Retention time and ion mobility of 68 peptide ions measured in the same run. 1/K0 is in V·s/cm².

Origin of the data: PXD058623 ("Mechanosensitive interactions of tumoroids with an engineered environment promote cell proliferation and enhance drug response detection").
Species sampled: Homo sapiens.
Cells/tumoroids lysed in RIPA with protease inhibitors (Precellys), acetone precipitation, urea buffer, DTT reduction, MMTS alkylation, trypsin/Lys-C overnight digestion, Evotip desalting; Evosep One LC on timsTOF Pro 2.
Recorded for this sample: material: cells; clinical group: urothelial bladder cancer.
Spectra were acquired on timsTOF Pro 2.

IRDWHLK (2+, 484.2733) RT 11.9 min; 1/K0 = 0.807
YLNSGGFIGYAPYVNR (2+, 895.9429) RT 33.5 min; 1/K0 = 1.102
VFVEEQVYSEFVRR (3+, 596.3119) RT 33.0 min; 1/K0 = 0.834
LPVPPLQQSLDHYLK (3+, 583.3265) RT 35.2 min; 1/K0 = 0.832
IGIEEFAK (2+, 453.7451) RT 25.6 min; 1/K0 = 0.768
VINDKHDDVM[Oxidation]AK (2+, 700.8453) RT 5.7 min; 1/K0 = 0.953
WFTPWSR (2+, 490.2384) RT 34.4 min; 1/K0 = 0.793
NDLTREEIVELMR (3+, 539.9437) RT 32.1 min; 1/K0 = 0.796
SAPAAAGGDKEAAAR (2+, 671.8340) RT 5.6 min; 1/K0 = 0.986
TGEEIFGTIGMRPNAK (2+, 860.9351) RT 27.8 min; 1/K0 = 1.090
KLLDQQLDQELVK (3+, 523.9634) RT 26.0 min; 1/K0 = 0.759
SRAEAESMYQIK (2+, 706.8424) RT 13.8 min; 1/K0 = 0.961
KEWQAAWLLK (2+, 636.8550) RT 31.3 min; 1/K0 = 0.920
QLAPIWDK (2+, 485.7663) RT 26.9 min; 1/K0 = 0.803
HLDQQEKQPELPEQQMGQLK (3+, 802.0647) RT 18.3 min; 1/K0 = 0.894
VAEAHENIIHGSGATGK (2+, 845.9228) RT 8.5 min; 1/K0 = 1.058
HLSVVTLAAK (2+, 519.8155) RT 18.5 min; 1/K0 = 0.817
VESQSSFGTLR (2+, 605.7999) RT 17.0 min; 1/K0 = 0.872
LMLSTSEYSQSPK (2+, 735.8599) RT 21.1 min; 1/K0 = 1.014
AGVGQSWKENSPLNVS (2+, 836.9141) RT 25.3 min; 1/K0 = 1.027
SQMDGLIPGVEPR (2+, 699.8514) RT 30.5 min; 1/K0 = 0.949
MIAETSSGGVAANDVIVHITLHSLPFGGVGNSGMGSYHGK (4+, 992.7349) RT 37.6 min; 1/K0 = 1.141
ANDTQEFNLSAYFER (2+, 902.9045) RT 36.7 min; 1/K0 = 1.068
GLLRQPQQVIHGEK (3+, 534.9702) RT 14.5 min; 1/K0 = 0.804
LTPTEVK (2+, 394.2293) RT 9.9 min; 1/K0 = 0.756
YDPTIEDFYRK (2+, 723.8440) RT 25.5 min; 1/K0 = 0.954
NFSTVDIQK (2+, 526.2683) RT 18.0 min; 1/K0 = 0.813
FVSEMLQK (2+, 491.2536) RT 20.2 min; 1/K0 = 0.798
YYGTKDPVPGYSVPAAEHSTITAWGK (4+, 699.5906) RT 28.0 min; 1/K0 = 0.922
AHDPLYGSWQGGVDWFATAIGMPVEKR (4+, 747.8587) RT 41.9 min; 1/K0 = 0.949
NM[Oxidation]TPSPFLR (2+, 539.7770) RT 21.3 min; 1/K0 = 0.823
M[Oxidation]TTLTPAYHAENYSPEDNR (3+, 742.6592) RT 17.3 min; 1/K0 = 0.858
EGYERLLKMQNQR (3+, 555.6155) RT 18.3 min; 1/K0 = 0.805
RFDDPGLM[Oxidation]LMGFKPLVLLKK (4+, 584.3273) RT 37.9 min; 1/K0 = 0.846
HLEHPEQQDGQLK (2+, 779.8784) RT 7.1 min; 1/K0 = 1.003
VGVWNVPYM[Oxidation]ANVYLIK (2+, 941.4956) RT 38.8 min; 1/K0 = 1.122
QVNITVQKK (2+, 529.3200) RT 8.9 min; 1/K0 = 0.821
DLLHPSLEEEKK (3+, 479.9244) RT 18.5 min; 1/K0 = 0.755
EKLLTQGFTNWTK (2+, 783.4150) RT 26.3 min; 1/K0 = 1.016
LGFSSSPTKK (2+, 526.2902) RT 11.7 min; 1/K0 = 0.855
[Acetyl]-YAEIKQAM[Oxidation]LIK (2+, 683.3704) RT 30.5 min; 1/K0 = 0.988
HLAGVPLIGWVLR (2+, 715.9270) RT 41.2 min; 1/K0 = 0.981
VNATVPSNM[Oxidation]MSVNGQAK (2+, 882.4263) RT 16.0 min; 1/K0 = 1.061
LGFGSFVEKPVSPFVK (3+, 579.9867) RT 34.4 min; 1/K0 = 0.834
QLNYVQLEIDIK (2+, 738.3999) RT 35.2 min; 1/K0 = 0.985
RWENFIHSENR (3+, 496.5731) RT 17.5 min; 1/K0 = 0.771
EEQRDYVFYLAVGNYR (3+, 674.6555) RT 34.5 min; 1/K0 = 0.899
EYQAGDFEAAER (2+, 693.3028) RT 17.3 min; 1/K0 = 0.926
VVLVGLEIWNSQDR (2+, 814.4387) RT 39.5 min; 1/K0 = 1.042
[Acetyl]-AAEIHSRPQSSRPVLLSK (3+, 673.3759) RT 16.2 min; 1/K0 = 0.883
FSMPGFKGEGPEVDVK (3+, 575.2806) RT 29.1 min; 1/K0 = 0.790
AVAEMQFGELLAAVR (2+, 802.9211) RT 41.6 min; 1/K0 = 1.002
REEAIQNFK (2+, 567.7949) RT 10.9 min; 1/K0 = 0.855
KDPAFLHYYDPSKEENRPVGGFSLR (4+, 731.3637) RT 28.6 min; 1/K0 = 0.926
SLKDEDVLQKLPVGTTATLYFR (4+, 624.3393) RT 35.2 min; 1/K0 = 0.897
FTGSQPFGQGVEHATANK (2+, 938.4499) RT 16.8 min; 1/K0 = 1.145
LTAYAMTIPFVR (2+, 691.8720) RT 38.3 min; 1/K0 = 0.931
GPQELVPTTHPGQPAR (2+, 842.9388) RT 15.4 min; 1/K0 = 1.035
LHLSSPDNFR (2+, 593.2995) RT 18.0 min; 1/K0 = 0.864
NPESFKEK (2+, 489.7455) RT 6.3 min; 1/K0 = 0.794
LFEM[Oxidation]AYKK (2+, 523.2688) RT 12.3 min; 1/K0 = 0.849
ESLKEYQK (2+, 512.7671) RT 7.3 min; 1/K0 = 0.818
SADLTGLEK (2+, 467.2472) RT 16.0 min; 1/K0 = 0.777
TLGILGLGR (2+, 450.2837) RT 33.2 min; 1/K0 = 0.799
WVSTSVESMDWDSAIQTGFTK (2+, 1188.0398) RT 38.3 min; 1/K0 = 1.222
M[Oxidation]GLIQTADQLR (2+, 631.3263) RT 23.9 min; 1/K0 = 0.887
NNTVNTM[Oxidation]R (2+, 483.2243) RT 5.1 min; 1/K0 = 0.775
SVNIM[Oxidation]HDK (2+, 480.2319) RT 6.0 min; 1/K0 = 0.777